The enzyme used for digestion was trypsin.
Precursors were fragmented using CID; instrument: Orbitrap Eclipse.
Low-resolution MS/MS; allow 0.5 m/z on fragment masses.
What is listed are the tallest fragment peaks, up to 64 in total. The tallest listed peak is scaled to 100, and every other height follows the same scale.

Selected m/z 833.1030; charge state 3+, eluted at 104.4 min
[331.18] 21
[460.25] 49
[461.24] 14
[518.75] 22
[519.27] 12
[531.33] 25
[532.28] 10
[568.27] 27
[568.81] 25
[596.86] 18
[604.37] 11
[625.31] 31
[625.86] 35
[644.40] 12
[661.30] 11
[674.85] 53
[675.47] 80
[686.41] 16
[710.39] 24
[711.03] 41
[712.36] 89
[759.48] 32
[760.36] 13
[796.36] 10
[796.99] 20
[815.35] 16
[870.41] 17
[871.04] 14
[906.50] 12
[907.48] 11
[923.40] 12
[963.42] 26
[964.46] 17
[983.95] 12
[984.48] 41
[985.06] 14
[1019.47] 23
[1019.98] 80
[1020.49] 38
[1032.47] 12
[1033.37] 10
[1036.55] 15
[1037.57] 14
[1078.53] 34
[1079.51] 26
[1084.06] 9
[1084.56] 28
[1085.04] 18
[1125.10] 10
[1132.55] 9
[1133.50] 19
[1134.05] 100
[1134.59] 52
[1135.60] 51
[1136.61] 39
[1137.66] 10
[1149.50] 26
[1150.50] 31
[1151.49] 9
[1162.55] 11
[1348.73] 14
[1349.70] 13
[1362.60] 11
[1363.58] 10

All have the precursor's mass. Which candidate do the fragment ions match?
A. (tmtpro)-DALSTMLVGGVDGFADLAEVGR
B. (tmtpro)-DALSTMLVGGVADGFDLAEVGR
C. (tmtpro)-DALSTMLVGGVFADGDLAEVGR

B fits best.

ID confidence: 0.99
Peaks accounted for:
y_3: 331.18
y_4: 460.25
y_5: 531.33
y_6: 644.40
y_7: 759.48
y_8: 906.50
y_9: 963.42
y_10: 1078.53
y_11: 1149.50
y_12++: 625.31
y_14: 1362.60
b_3: 604.37
b_6: 923.40
b_7: 1036.55
b_11: 1348.73
b_11++: 674.85
b_12++: 710.39
b_14++: 796.36
b_15++: 870.41
b_17++: 984.48
b_18++: 1019.98
b_19++: 1084.06
b_20++: 1134.05
b_21++: 1162.55
y_11-NH3: 1132.55
y_4 M+1: 461.24
y_5 M+1: 532.28
y_7 M+1: 760.36
y_9 M+1: 964.46
y_10 M+1: 1079.51
b_11 M+1: 1349.70
y_14 M+1: 1363.58